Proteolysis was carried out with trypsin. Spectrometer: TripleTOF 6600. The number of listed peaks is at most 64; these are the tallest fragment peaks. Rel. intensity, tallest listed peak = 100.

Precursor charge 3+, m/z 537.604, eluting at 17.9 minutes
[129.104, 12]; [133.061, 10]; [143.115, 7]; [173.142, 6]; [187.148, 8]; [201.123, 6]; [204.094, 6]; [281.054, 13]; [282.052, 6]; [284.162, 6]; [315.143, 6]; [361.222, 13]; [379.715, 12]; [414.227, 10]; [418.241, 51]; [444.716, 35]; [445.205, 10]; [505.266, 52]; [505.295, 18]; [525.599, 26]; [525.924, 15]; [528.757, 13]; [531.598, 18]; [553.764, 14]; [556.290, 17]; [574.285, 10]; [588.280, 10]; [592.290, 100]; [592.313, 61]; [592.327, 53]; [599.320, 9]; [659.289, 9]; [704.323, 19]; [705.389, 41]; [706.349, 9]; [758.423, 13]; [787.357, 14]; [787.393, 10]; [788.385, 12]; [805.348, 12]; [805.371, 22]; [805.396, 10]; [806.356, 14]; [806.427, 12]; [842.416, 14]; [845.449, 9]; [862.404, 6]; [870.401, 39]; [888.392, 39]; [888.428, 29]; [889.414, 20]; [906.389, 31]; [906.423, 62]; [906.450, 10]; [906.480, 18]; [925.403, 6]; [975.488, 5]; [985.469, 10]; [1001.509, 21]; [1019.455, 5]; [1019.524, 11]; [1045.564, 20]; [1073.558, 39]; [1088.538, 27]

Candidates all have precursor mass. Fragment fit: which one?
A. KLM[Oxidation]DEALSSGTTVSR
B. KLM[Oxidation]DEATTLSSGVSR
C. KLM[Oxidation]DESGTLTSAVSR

B. Tally of matched b and y ions: 2 for A, 11 for B and 1 for C.

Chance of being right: 99%
Interpreted peaks:
201.12,int. LS
361.22,y3
418.24,y4
444.72,b8-H2O²⁺
445.21,b8-NH3²⁺
505.27,y5
531.60,precursor-H2O³⁺
553.76,b10²⁺
574.29,y6-H2O
588.28,b11-H2O²⁺
592.31,y6
704.32,b6
705.39,y7
787.36,b7-H2O
805.37,b7
806.43,y8
888.43,b8-H2O
889.41,b8-NH3
906.42,b8
1001.51,b9-H2O
1019.52,b9
1088.54,b10-H2O